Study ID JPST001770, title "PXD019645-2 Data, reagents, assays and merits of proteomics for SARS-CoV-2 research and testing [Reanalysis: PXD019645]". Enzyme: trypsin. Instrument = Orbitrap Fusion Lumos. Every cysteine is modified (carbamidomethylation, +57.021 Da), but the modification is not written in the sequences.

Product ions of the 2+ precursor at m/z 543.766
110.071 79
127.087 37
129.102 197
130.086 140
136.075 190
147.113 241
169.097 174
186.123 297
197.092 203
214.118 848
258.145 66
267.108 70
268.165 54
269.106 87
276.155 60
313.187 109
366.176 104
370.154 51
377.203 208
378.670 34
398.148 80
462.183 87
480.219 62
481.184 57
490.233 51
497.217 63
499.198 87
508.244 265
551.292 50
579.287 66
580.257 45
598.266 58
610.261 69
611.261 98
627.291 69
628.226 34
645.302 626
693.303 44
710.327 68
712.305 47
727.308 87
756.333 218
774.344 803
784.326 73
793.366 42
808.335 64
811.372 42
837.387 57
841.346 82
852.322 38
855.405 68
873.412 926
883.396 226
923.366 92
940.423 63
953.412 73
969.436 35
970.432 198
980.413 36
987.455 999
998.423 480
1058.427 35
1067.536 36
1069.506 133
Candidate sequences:
- VNVEHMTEK | almost certain
Elemental formula: C45H75N13O16S; Matched intensity: 76%; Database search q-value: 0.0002; Precursor neutral mass: 1085.517 Da
Ions assigned:
- imm H, 110.071
- y1-H2O+, 129.102
- y1-NH3+, 130.086
- y1+, 147.113
- a2+, 186.123
- b2-NH3+, 197.092
- b2+, 214.118
- y2-H2O+, 258.145
- internal-EH, 267.108
- internal-HM, 269.106
- y2+, 276.155
- b3+, 313.187
- internal-VEH, 366.176
- internal-HMT, 370.154
- y3+, 377.203
- y6-H2O++, 378.670
- internal-EHM, 398.148
- internal-NVEH, 480.219
- y4-H2O+, 490.233
- internal-VEHM, 497.217
- internal-EHMT, 499.198
- y4+, 508.244
- a5+, 551.292
- b5+, 579.287
- y5-H2O+, 627.291
- y5+, 645.302
- b6-NH3+, 693.303
- b6+, 710.327
- y6-H2O+, 756.333
- y6+, 774.344
- b7-H2O+, 793.366
- b7+, 811.372
- y7-H2O+, 855.405
- y7+, 873.412
- b8+, 940.423
- y8-H2O+, 969.436
- y8-NH3+, 970.432
- y8+, 987.455